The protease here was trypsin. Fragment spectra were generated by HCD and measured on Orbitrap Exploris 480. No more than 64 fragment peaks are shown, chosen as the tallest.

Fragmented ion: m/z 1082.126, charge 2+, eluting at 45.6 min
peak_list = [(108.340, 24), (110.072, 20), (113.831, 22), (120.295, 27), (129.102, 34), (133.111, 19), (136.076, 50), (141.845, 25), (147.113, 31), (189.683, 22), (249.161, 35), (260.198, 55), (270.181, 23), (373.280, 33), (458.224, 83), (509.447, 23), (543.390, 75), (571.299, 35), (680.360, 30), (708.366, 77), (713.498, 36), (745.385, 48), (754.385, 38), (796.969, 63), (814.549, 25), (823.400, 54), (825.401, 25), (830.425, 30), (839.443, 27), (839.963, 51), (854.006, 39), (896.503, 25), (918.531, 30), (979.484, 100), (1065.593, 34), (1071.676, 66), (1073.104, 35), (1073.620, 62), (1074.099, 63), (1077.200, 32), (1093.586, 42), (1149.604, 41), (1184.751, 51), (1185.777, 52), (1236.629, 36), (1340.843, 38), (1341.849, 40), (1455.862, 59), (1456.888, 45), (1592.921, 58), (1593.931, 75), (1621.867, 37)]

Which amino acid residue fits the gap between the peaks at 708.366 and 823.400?
It works out to 115.034, which fits aspartate (D) (residue mass 115.027).

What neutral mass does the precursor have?
Take the m/z, subtract 1.00728, multiply what remains by 2, and you get 2162.237 Da.

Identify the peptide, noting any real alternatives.
ISQELHDGVLGSLTGIGLILK
Confidence in the match: 99%

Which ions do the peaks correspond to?
immonium H = 110.072; y1-H2O+ = 129.102; y1+ = 147.113; y2+ = 260.198; internal GVL = 270.181; y3+ = 373.280; b4+ = 458.224; y5+ = 543.390; b5+ = 571.299; b6+ = 708.366; y7+ = 713.498; b15-H2O++ = 745.385; b15++ = 754.385; y16++ = 796.969; y8+ = 814.549; b7+ = 823.400; b17-H2O++ = 830.425; b17++ = 839.443; b9+ = 979.484; y11+ = 1071.676; precursor-H2O++ = 1073.104; precursor-NH3++ = 1073.620; b11+ = 1149.604; y12+ = 1184.751; b12+ = 1236.629; y14+ = 1340.843; y14+ M+1 = 1341.849; y15+ = 1455.862; y16+ = 1592.921; y16+ M+1 = 1593.931

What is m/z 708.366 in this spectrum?
The peak at m/z 708.366 belongs to b6+, i.e. the first 6 residues (ISQELH), charge 1+.

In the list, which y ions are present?
y1, y2, y3, y5, y7, y8, y11, y12, y14, y15 and y16.

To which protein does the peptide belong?
histidine kinase (Celly_2659, F0R9Y1, Cellulophaga lytica), residues 460 to 480.

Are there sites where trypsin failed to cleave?
It has none.